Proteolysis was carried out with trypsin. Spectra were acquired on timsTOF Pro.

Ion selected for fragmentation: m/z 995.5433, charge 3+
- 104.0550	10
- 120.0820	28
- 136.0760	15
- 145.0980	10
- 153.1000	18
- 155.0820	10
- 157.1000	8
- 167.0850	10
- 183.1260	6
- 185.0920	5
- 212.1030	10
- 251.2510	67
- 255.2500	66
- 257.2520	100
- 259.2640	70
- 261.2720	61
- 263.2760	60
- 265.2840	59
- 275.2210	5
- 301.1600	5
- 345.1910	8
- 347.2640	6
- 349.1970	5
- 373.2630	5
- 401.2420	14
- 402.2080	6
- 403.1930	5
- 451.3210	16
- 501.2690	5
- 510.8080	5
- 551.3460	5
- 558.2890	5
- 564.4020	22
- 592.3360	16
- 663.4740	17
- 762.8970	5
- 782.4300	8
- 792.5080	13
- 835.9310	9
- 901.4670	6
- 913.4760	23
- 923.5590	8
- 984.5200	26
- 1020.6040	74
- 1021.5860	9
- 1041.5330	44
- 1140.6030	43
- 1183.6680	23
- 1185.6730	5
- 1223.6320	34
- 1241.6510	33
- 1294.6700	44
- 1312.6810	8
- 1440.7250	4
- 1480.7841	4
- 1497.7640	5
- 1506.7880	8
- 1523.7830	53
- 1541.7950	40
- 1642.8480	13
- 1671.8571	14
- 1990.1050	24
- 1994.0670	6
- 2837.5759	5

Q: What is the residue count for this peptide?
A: The peptide is 22 residues long.

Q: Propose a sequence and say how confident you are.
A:
- (+304.21)-FVSGSMAGVTAQTFIYPMEVLK(+304.21), 99%

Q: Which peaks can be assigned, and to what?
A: y6 at 1020.60, b13-H2O at 1523.78, b8 at 1041.53, b11-H2O at 1294.67, b9 at 1140.60, b13 at 1541.80, b10-H2O at 1223.63, b10 at 1241.65, imm. F at 120.08, b7 at 984.52, b6 at 913.48, y7 at 1183.67, y2 at 564.40, y3 at 663.47, y1 at 451.32, y7++ at 592.34, imm. Y at 136.08, b14-NH3 at 1671.86, y4 at 792.51, imm. M at 104.06, b11 at 1312.68, b5 at 782.43, y5 at 923.56, y6++ at 510.81, b2 at 551.35, b12 at 1440.73